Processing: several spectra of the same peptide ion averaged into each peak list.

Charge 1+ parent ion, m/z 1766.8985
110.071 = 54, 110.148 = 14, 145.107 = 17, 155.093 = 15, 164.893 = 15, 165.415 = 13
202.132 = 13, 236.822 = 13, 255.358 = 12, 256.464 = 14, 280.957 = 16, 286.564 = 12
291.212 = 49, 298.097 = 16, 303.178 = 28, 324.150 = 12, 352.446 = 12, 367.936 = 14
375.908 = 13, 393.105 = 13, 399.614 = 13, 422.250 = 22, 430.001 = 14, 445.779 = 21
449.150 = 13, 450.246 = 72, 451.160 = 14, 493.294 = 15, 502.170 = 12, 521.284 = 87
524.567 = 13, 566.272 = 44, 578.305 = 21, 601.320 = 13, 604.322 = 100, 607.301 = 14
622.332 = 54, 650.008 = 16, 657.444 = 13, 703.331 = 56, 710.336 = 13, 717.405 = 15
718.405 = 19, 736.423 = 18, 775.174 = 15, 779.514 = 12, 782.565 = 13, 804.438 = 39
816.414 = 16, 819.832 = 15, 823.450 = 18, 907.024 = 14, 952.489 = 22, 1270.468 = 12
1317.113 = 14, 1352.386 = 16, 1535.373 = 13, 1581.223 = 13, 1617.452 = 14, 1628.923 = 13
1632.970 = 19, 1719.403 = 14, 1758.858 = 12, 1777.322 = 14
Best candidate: (itraq4)-GTFATLSELHC(cam)DK(itraq4)
Certainty: confident, 99%
Modified residues: an iTRAQ 4-plex tag on the N-terminus, carbamidomethylation on C11 and an iTRAQ 4-plex tag on K13
Theoretical neutral mass: 1765.8913 Da
Matched intensity: 42%
Annotation:
H immonium	110.071
cleaved tag	145.107
b1	202.132
y1	291.212
b2	303.178
a3	422.250
b3	450.246
a4	493.294
b4	521.284
y3	566.272
b5	622.332
y4	703.331
b6-H2O	717.405
b7-H2O	804.438
y5	816.414

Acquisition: The sample was sourced from Plasmodium falciparum. The technique used to fragment the peptides was HCD.